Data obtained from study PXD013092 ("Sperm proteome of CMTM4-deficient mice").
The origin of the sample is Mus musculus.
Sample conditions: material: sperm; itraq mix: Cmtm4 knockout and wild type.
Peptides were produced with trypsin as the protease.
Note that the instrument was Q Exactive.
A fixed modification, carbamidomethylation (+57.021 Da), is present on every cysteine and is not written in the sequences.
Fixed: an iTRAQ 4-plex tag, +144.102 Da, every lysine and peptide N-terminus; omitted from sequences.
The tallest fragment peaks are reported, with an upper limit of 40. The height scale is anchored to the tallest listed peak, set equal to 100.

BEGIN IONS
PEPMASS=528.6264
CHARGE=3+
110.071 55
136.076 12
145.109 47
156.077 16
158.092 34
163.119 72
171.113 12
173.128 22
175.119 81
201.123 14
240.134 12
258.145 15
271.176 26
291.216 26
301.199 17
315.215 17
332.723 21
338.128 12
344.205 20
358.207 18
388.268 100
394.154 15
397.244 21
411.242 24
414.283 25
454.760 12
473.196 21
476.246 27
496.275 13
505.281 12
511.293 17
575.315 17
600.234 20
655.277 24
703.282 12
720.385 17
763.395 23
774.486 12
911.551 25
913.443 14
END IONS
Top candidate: FKQESTVATER - 0.99
PTMs: only the fixed ones | Precursor mass error: +1.0 ppm | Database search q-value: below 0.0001 | Measured neutral mass: 1582.857 Da
Fragment ions:
ion	m/z
y1+	175.12
y4+	476.25
y5+	575.32
y7+	763.40
b4++	411.24
b5++	454.76
b6++	505.28
y1-NH3+	158.09
b6-H2O++	496.28
cleaved tag	145.11